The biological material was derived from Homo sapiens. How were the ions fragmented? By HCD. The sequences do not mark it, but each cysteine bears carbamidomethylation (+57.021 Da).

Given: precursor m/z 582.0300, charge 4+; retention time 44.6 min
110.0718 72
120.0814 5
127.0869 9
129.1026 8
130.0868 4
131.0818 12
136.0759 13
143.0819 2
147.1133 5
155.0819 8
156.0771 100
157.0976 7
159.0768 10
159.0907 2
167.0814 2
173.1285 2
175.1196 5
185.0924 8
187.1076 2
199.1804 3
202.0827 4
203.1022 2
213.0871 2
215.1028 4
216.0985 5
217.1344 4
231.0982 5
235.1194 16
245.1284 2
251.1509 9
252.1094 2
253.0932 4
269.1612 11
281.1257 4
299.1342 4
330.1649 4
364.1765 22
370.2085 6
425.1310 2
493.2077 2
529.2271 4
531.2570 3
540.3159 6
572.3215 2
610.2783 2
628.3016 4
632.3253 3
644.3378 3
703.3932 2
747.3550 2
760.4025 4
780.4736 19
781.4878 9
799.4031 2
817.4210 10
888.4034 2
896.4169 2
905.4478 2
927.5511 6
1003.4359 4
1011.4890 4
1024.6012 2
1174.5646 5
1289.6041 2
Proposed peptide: TGPSNTEVIHN(deam)YGHGGYGLTIH [0.60] / TGPSN(deam)TEVIHNYGHGGYGLTIH [0.25]
The fragments leave the site open.
Species: Homo sapiens
Measured neutral mass: 2324.091 Da
Fragment matches, taking the likeliest candidate: 110.0718 immonium H, 127.0869 internal GP-CO, 131.0818 a2, 136.0759 immonium Y, 155.0819 internal GP, 156.0771 y1, 157.0976 internal PS-CO, 159.0768 b2, 167.0814 internal PS-H2O, 185.0924 internal PS, 202.0827 internal SN, 203.1022 internal TE-CO, 213.0871 internal TE-H2O, 216.0985 internal NT, 231.0982 internal TE, 251.1509 y2-H2O, 252.1094 internal GHG, 253.0932 internal HN(deam), 269.1612 y2, 281.1257 internal PSN-H2O, 299.1342 internal PSN, 330.1649 internal TEV, 370.2085 y3, 529.2271 internal PSNTE, 540.3159 y5, 760.4025 y7, 799.4031 y8-H2O, 817.4210 y8, 1174.5646 y11, 1289.6041 y12